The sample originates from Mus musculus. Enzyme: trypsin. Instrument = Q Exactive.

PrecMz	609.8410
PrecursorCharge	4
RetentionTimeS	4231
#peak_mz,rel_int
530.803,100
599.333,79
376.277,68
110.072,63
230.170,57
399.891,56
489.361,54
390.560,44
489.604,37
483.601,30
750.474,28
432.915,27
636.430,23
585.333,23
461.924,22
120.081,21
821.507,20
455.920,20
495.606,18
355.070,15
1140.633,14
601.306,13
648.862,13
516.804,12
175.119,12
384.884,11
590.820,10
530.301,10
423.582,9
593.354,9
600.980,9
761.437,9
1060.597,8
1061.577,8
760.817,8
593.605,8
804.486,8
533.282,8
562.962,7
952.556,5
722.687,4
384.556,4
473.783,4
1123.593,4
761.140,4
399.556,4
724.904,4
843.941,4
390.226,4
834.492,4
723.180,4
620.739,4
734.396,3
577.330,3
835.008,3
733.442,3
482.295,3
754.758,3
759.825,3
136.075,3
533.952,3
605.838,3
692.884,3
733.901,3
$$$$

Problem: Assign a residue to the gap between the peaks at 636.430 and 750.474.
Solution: A difference of 114.044 is observed; it matches asparagine (N), residue mass 114.043.

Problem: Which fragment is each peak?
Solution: 376.277 = y1, 489.361 = y2, 636.430 = y3, 750.474 = y4, 821.507 = y5, 952.556 = y6, 1140.633 = y8, 473.783 = b5²⁺, 1060.597 = b6, 530.803 = b6²⁺, 599.333 = b7²⁺, 399.891 = b7³⁺, 648.862 = b8²⁺, 432.915 = b8³⁺, 461.924 = b9³⁺, 495.606 = b10³⁺, 843.941 = b12²⁺, 562.962 = b12³⁺, 600.980 = b13³⁺, 733.442 = y4-NH3, 804.486 = y5-NH3, 1123.593 = y8-NH3, 590.820 = b7-NH3²⁺, 733.901 = b10-H2O²⁺, 734.396 = b10-NH3²⁺, 110.072 = imm(H), 120.081 = imm(F), 230.170 = intact tag

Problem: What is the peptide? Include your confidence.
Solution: [TMT6plex]-K[TMT6plex]GAC[Carbamidomethyl]ANHVSTMANFLK[TMT6plex] - 99%

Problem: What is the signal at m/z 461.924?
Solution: m/z 461.924 is assigned as b9³⁺, that is, the first 9 residues (KGACANHVS), charge 3+.

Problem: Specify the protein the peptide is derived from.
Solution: Drebrin-like protein (Dbnl, Q62418), residues 94 to 109.

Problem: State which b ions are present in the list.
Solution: b5, b6, b7, b8, b9, b10, b12 and b13.

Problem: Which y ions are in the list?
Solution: y1, y2, y3, y4, y5, y6 and y8.